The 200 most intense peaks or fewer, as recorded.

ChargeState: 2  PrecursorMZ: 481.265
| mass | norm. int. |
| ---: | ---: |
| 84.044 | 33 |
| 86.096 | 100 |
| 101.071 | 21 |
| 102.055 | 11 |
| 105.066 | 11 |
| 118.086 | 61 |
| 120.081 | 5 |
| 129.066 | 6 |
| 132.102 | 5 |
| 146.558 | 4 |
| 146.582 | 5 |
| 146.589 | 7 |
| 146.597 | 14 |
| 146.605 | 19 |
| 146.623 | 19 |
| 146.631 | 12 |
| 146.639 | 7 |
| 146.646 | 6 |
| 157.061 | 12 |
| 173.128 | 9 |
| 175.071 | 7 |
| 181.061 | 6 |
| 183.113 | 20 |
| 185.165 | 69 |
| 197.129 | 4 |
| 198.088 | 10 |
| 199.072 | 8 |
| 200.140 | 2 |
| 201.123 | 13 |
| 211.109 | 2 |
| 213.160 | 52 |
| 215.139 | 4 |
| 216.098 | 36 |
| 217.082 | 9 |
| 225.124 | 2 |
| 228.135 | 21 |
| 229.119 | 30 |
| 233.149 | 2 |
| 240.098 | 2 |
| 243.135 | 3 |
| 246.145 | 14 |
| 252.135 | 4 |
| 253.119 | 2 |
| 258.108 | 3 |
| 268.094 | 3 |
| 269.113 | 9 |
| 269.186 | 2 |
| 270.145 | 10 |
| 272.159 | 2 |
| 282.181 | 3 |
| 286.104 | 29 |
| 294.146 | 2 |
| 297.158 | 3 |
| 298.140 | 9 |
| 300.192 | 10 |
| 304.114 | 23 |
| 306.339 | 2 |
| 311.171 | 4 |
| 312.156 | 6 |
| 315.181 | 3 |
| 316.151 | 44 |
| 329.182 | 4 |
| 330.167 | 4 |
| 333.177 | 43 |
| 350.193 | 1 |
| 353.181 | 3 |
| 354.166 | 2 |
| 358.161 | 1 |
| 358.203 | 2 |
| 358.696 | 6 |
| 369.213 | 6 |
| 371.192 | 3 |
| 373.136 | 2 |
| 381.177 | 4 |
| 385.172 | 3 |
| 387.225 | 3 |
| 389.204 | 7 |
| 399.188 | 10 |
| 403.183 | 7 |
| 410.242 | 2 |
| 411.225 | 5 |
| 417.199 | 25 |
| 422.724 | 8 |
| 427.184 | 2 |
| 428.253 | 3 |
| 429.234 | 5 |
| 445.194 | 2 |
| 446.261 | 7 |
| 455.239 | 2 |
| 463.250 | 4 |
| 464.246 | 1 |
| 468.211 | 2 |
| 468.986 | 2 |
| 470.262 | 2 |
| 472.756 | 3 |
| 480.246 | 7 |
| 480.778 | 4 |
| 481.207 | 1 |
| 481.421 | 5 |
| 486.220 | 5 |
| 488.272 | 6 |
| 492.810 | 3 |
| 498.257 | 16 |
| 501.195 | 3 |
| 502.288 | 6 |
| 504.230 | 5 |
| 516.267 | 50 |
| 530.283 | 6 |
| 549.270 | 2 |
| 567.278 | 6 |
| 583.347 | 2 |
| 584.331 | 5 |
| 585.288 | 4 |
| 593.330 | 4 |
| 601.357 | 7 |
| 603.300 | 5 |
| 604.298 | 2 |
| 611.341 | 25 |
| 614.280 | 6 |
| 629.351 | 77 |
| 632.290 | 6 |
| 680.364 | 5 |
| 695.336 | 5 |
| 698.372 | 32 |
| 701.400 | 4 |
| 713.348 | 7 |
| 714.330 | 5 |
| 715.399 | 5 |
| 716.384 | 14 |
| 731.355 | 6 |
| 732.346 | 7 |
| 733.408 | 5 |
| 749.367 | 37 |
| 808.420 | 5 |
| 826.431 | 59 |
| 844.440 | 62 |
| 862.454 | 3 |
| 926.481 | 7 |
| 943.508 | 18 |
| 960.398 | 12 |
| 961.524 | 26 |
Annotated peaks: E-18 immonium = 84.044; L/I immonium = 86.096; Q immonium = 101.071; E immonium = 102.055; y1 = 118.086; internal-SS-18 = 157.061; internal-LS-28 = 173.128; internal-SS = 175.071; internal-LS-18 = 183.113; a2 = 185.165; internal-SQ-18 = 198.088; internal-SE-18 = 199.072; internal-LS = 201.123; b2 = 213.160; internal-EI-28 = 215.139; internal-SQ = 216.098; internal-SE = 217.082; internal-EI-18 = 225.124; y2-18 = 228.135; y2-17 = 229.119; internal-EI = 243.135; y2 = 246.145; b3-18 = 282.181; internal-SSE-18 = 286.104; b3 = 300.192; internal-SSE = 304.114; internal-ISQ-18 = 311.171; internal-SEI-18 = 312.156; y3-17 = 316.151; internal-ISQ = 329.182; internal-SEI = 330.167; y3 = 333.177; b4-18 = 369.213; b4 = 387.225; internal-LSSE = 417.199; y4-18 = 428.253; y4-17 = 429.234; y4 = 446.261; precursor-17^2 = 472.756; a5 = 488.272; b5-18 = 498.257; b5 = 516.267; a6 = 601.357; b6-18 = 611.341; b6 = 629.351; b7-18 = 698.372; b7 = 716.384; y7-18 = 731.355; y7-17 = 732.346; y7 = 749.367; b8-18 = 826.431; b8 = 844.440; y8 = 862.454; precursor = 961.524
Peptide candidates: {"VLSSEISQV": "99%"}
Modifications: none | Theoretical neutral mass: 960.5128 Da | Share of listed intensity explained: 73% | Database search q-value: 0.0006 | From protein: Acyl-coenzyme A thioesterase 11 (ACOT11, Q8WXI4) | Position in protein: 405-413 | Observed mass: 960.515 Da

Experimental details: The sample material stems from Homo sapiens. Sample details: run type: fraction series; strain: SK-N-MC expressing HLA-A*02:01; material: cells; health: Ewing sarcoma; treatment: untreated; extract: HLA class I peptides (bb7.2 immunoprecipitation); fraction: 6. Keep in mind that nobody digested this sample with a protease before measuring it. Data acquired on Orbitrap Fusion.